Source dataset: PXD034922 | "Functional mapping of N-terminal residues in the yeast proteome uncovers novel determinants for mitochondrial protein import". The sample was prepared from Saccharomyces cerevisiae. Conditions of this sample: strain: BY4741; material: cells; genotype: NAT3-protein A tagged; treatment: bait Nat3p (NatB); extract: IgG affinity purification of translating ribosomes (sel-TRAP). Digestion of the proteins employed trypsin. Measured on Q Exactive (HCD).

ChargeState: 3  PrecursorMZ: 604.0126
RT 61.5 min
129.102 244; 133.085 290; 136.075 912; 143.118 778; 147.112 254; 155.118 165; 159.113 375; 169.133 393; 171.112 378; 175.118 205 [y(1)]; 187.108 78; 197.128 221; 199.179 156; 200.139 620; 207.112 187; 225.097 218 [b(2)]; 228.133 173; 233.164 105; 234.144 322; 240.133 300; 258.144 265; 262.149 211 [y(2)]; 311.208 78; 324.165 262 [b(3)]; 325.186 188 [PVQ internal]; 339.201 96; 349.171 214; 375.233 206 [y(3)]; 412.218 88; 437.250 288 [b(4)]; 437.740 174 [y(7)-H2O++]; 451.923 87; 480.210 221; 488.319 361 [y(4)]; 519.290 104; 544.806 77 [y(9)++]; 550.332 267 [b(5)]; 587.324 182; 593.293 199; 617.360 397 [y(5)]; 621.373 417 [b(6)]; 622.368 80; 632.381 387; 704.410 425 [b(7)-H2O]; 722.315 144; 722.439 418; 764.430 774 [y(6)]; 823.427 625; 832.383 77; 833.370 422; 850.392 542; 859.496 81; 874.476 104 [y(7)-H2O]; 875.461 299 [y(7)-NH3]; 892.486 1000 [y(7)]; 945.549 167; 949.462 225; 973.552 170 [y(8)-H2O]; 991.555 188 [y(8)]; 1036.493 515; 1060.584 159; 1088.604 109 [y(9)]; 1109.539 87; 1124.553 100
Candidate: SHVLLATPVQFELLSR
Confidence: 99%
PTMs: none | Monoisotopic mass: 1809.0149 Da | Matched intensity: 36% | Backbone bonds with an ion: 14 of 15 | Protein match: Pre-mRNA-splicing helicase BRR2 (BRR2, P32639)